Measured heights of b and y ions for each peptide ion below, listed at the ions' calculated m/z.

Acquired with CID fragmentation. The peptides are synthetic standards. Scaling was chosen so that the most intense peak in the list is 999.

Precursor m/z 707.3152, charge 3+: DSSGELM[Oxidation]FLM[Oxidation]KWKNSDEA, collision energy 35
203.066	5	b(2)
219.098	9	y(2)
290.098	3	b(3)
332.151	9	y(6)²⁺
334.124	12	y(3)
347.120	4	b(4)
421.157	7	y(4)
425.190	13	y(7)²⁺
476.162	22	b(5)
489.238	30	y(8)²⁺
535.199	35	y(5)
562.756	28	y(9)²⁺
589.246	33	b(6)
619.298	43	y(10)²⁺
636.286	45	b(11)²⁺
663.294	223	y(6)
692.832	53	y(11)²⁺
729.326	115	b(12)²⁺
736.282	19	b(7)
766.350	60	y(12)²⁺
793.373	95	b(13)²⁺
822.892	130	y(13)²⁺
849.374	12	y(7)
850.395	68	b(14)²⁺
883.350	45	b(8)
887.413	46	y(14)²⁺
893.911	62	b(15)²⁺
915.924	123	y(15)²⁺
951.424	523	b(16)²⁺
959.440	192	y(16)²⁺
977.469	8	y(8)
996.434	20	b(9)
1002.956	6	y(17)²⁺
1015.945	999	b(17)²⁺
1124.504	3	y(9)
1143.470	14	b(10)
1271.565	8	b(11)
1457.644	10	b(12)

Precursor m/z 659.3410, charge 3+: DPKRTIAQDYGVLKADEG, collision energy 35
205.082	13	y(2)
213.087	10	b(2)
249.145	4	b(4)²⁺
260.124	95	y(5)²⁺
299.669	13	b(5)²⁺
316.666	10	y(6)²⁺
320.109	61	y(3)
341.182	40	b(3)
356.211	30	b(6)²⁺
366.200	13	y(7)²⁺
391.146	39	y(4)
455.759	999	b(8)²⁺
476.243	70	y(9)²⁺
497.283	31	b(4)
513.272	457	b(9)²⁺
519.241	247	y(5)
533.756	34	y(10)²⁺
594.804	378	b(10)²⁺
597.786	75	y(11)²⁺
598.331	44	b(5)
623.315	289	b(11)²⁺
632.325	673	y(6)
633.304	227	y(12)²⁺
672.849	299	b(12)²⁺
689.846	20	y(13)²⁺
711.415	47	b(6)
729.391	391	b(13)²⁺
731.393	225	y(7)
740.370	22	y(14)²⁺
782.452	56	b(7)
788.415	883	y(8)
793.438	119	b(14)²⁺
818.420	146	y(15)²⁺
828.957	478	b(15)²⁺
882.468	69	y(16)²⁺
886.471	212	b(16)²⁺
910.510	95	b(8)
930.994	13	y(17)²⁺
951.478	602	y(9)
1025.537	48	b(9)
1066.505	196	y(10)
1188.601	6	b(10)
1194.564	24	y(11)
1245.622	8	b(11)
1265.601	31	y(12)
1344.691	4	b(12)
1457.775	1	b(13)
1479.733	1	y(14)

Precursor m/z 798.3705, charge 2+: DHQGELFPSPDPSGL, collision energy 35
253.093	10	b(2)
276.155	5	y(3)
373.208	201	y(4)
381.152	12	b(3)
414.188	3	b(7)²⁺
438.173	7	b(4)
488.235	15	y(5)
506.230	1	b(9)²⁺
567.216	67	b(5)
585.288	229	y(6)
612.270	8	b(11)²⁺
660.796	11	b(12)²⁺
672.320	89	y(7)
680.300	357	b(6)
704.312	105	b(13)²⁺
732.823	119	b(14)²⁺
740.857	56	y(14)²⁺
769.373	999	y(8)
827.368	954	b(7)
916.441	375	y(9)
924.421	52	b(8)
1011.453	199	b(9)
1029.525	54	y(10)
1108.506	7	b(10)
1158.568	6	y(11)
1215.589	10	y(12)
1223.533	299	b(11)
1320.585	3	b(12)
1343.648	14	y(13)
1407.618	3	b(13)
1464.639	2	b(14)